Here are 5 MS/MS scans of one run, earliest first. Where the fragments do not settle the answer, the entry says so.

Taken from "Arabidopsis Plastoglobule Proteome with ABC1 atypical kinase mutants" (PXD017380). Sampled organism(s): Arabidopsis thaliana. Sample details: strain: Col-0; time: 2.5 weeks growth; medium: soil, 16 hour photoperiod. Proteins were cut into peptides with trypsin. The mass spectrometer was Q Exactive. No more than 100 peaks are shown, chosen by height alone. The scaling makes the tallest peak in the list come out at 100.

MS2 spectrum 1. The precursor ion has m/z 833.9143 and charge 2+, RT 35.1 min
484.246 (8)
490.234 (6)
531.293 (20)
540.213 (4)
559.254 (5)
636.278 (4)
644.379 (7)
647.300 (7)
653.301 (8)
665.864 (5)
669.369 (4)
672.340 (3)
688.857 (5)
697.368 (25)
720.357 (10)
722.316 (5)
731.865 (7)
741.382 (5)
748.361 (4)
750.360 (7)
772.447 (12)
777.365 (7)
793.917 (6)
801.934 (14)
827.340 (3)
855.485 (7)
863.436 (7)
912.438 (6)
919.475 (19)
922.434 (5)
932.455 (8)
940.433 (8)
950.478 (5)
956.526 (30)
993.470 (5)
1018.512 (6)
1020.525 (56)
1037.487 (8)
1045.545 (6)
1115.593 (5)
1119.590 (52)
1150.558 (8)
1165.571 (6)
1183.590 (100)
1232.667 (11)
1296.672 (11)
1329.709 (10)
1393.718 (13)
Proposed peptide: ADSPIYTM(ox)QIC(pam)IPK
Match confidence: likely, 70%
Assignments:
- y4, 531.293
- y5, 644.379
- y6, 772.447
- y7, 919.475
- y8, 1020.525
- y9, 1183.590
- y10, 1296.672
- y11, 1393.718
- y11^2, 697.368
- b5, 484.246
- b6, 647.300
- b7, 748.361
- y8-CH4SO, 956.526
- y9-CH4SO, 1119.590
- y9-H2O, 1165.571
- y10-CH4SO, 1232.667
- y11-NH3^2, 688.857
- y12-H2O^2, 731.865
- a7, 720.357
- int(TM(ox)QI), 490.234
- int(YTM(ox)Q), 540.213

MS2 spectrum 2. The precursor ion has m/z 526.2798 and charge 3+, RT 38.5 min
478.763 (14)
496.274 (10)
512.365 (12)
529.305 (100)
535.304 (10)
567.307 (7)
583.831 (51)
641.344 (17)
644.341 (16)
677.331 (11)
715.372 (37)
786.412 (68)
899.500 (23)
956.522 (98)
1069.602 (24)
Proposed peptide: not identified

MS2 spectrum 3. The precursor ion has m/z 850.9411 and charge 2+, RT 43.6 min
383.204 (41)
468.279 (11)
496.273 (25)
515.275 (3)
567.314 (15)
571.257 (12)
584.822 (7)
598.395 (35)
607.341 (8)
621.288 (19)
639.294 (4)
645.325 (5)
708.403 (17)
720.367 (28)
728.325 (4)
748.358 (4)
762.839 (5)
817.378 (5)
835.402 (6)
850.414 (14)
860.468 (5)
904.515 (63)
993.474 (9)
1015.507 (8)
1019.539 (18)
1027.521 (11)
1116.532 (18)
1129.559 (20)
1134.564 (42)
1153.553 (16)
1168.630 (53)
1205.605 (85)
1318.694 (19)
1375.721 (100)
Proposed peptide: DPLGLADDPVTFAELK
Match confidence: near certain, 99%
Precursor error: +0.5 ppm
Bonds covered: 8 of 15
Protein: Chlorophyll a-b binding protein 3, chloroplastic (LHCB3, Q9S7M0)
Taxon: Arabidopsis thaliana
Order not fixed by the main ion series: D1-L3, P9-V10, F12-K16
Assignments:
- y5, 607.341
- y6, 708.403
- y8, 904.515
- y9, 1019.539
- y10, 1134.564
- y11, 1205.605
- y12, 1318.694
- y13, 1375.721
- b5, 496.273
- b6, 567.314
- b10, 993.474
- a5, 468.279
- int(PVTFAE), 645.325

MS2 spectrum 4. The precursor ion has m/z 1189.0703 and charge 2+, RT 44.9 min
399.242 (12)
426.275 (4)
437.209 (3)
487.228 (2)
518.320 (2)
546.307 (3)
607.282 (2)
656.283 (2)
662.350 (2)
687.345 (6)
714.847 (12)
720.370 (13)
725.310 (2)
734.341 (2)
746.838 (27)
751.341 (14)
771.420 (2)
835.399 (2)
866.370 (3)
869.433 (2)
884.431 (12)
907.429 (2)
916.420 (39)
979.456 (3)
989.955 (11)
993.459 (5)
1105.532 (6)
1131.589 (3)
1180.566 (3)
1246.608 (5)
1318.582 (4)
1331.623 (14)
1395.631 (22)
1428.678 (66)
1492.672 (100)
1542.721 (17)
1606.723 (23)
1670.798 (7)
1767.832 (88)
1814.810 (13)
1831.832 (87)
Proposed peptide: LVWFPGANPPEW(kyn)LDGSM(ox)IGDR
Match confidence: toss-up, 40%
Assignments:
- y5, 607.282
- y7, 751.341
- y8, 866.370
- y9, 979.456
- y12, 1395.631
- y13, 1492.672
- y13^2, 746.838
- y14, 1606.723
- y17, 1831.832
- y17^2, 916.420
- y18^2, 989.955
- b3, 399.242
- b4, 546.307
- b7, 771.420
- y7-CH4SO, 687.345
- y10-CH4SO, 1105.532
- y12-CH4SO, 1331.623
- y13-CH4SO, 1428.678
- y13-CH4SO^2, 714.847
- y14-CH4SO, 1542.721
- y17-CH4SO, 1767.832
- y17-NH3, 1814.810
- precursor-NH3^2, 1180.566

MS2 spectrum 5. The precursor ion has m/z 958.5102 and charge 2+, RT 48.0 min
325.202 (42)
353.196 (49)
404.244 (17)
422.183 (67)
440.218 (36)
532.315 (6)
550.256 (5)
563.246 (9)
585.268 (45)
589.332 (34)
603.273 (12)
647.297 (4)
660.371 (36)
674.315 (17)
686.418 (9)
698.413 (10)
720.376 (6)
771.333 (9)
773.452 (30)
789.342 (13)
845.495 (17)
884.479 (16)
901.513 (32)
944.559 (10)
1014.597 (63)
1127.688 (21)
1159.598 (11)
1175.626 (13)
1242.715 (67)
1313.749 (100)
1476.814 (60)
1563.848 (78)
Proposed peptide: (fo)-GGPISYADIIQLAGQSAVK
Match confidence: very likely, 85%
Precursor error: +0.4 ppm
Bonds covered: 12 of 18
Order not fixed by the main ion series: G1-I4, S16-K19
Assignments:
- y4, 404.244
- y5, 532.315
- y6, 589.332
- y7, 660.371
- y8, 773.452
- y9, 901.513
- y10, 1014.597
- y11, 1127.688
- y12, 1242.715
- y13, 1313.749
- y14, 1476.814
- y15, 1563.848
- b5, 440.218
- b6, 603.273
- b7, 674.315
- b8, 789.342
- y9-NH3, 884.479
- b6-H2O, 585.268
- b8-H2O, 771.333